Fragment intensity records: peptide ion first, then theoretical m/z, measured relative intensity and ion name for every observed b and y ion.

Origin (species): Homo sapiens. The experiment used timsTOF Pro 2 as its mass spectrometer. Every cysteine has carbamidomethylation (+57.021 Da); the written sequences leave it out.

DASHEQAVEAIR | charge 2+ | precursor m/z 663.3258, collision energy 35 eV
- 359.24 / 97 [y3]
- 488.28 / 39 [y4]
- 540.20 / 53 [b5]
- 587.35 / 61 [y5]
- 658.39 / 59 [y6]
- 739.30 / 35 [b7]
- 786.45 / 100 [y7]
- 838.37 / 41 [b8]
- 915.49 / 35 [y8]
- 967.41 / 21 [b9]
- 1139.58 / 62 [y10]

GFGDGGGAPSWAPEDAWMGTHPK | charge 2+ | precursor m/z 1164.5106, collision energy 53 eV
- 244.17 / 79 [y2]
- 539.29 / 91 [y5]
- 619.25 / 59 [b8]
- 670.33 / 51 [y6]
- 716.30 / 62 [b9]
- 803.33 / 74 [b10]
- 856.41 / 36 [y7]
- 927.45 / 74 [y8]
- 989.41 / 36 [b11]
- 1060.45 / 60 [b12]
- 1157.50 / 100 [b13]
- 1268.57 / 55 [y11]
- 1339.61 / 35 [y12]

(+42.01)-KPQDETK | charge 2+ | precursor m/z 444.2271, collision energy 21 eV
- 248.16 / 16 [y2]
- 268.17 / 45 [b2]
- 377.20 / 13 [y3]
- 396.22 / 14 [b3]
- 492.23 / 100 [y4]
- 511.25 / 25 [b4]
- 620.29 / 32 [y5]